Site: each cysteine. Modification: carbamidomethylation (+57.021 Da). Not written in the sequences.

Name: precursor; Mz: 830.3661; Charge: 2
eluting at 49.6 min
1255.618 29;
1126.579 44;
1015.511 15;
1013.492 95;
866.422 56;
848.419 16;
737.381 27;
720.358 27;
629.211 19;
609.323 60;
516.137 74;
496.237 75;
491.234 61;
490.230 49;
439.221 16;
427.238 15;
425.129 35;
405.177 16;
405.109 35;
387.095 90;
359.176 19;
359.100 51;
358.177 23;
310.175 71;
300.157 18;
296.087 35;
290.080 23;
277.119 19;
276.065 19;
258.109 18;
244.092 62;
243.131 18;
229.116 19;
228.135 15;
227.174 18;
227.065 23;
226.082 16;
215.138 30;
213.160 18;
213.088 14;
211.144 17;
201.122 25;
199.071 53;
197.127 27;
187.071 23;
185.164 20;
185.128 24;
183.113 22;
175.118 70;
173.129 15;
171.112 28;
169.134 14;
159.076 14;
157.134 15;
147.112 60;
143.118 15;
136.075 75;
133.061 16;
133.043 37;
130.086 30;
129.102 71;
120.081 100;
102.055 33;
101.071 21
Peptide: Q[+0.9840]N[+0.9840]CELFEQLGEYK
Confidence: 75%
Also possible: QN[+0.9840]CELFEQLGEYK at M+1 [25%]
Protein match: Albumin (ALB, P02768)
Measured neutral mass: 1658.718 Da
Annotation for the first candidate:
101.071  Q immonium
102.055  a1
120.081  F immonium
129.102  y1-H2O
130.086  y1-NH3
133.043  C(cam) immonium
136.075  Y immonium
143.118  int LG-CO
147.112  y1
159.076  int GE-CO
171.112  int LG
187.071  int GE
215.138  int EL-CO
227.065  b2-H2O
243.131  int EL
258.109  int EQ
276.065  int N[+0.9840]C
277.119  int FE
290.080  int CE
300.157  int LGE
310.175  y2
387.095  b3-H2O
405.109  b3
405.177  int FEQ
439.221  y3
496.237  y4
516.137  b4-H2O
609.323  y5
720.358  y6-NH3
737.381  y6
848.419  y7-H2O
866.422  y7
1013.492  y8
1126.579  y9
1255.618  y10

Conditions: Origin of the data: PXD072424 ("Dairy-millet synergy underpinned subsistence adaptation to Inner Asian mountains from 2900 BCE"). organism=Homo sapiens. Sample conditions: material: dental calculus; extract: EDTA demineralization, FASP tryptic digest. Digestion: trypsin. The instrument in this experiment was Q Exactive HF.